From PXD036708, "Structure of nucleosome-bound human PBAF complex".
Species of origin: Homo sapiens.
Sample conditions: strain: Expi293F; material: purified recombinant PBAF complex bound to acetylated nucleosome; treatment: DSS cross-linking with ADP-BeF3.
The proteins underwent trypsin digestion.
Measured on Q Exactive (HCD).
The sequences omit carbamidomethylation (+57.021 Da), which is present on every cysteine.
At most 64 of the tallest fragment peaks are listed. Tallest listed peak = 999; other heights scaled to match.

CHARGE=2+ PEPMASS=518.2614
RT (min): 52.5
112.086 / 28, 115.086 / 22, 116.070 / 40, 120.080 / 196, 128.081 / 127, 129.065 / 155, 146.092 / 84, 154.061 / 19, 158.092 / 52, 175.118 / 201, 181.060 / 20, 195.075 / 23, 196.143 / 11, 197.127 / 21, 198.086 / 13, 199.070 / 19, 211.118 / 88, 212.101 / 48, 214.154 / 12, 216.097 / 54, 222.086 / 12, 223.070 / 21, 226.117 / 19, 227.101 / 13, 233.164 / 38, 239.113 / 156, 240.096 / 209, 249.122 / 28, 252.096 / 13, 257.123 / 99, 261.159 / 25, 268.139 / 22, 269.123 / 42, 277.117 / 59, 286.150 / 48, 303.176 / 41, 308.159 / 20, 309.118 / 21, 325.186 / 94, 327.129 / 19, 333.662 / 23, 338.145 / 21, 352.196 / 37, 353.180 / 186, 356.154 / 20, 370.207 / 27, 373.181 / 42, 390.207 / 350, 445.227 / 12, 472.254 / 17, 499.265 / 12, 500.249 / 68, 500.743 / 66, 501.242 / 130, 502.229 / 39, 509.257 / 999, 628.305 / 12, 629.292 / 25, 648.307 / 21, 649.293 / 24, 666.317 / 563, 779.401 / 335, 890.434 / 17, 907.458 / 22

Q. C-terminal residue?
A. That is arginine (R).

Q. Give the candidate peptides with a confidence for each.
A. QQIFESQR [almost certain, 99%]

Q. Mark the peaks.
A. 112.09 (Imm-R-NH3); 120.08 (Imm-F); 158.09 (y1-NH3); 175.12 (y1); 198.09 (SQ-H2O internal); 216.10 (SQ internal); 233.16 (IF-CO internal); 239.11 (b2-H2O); 240.10 (b2-NH3); 249.12 (FE-CO internal); 257.12 (b2); 261.16 (IF internal); 277.12 (FE internal); 286.15 (y2-NH3); 303.18 (y2); 333.66 (y5++); 352.20 (b3-H2O); 353.18 (b3-NH3); 370.21 (b3); 373.18 (y3-NH3); 390.21 (y3); 445.23 (y7-H2O++); 499.27 (b4-H2O); 500.25 (b4-NH3); 501.24 (y4-H2O); 502.23 (y4-NH3); 509.26 (precursor-H2O++); 628.31 (b5-H2O); 629.29 (b5-NH3); 648.31 (y5-H2O); 649.29 (y5-NH3); 666.32 (y5); 779.40 (y6); 890.43 (y7-NH3); 907.46 (y7)

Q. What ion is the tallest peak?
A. The peak at m/z 509.257 is assigned to precursor-H2O++, which represents the whole peptide after loss of water.

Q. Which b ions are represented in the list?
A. b2 and b3.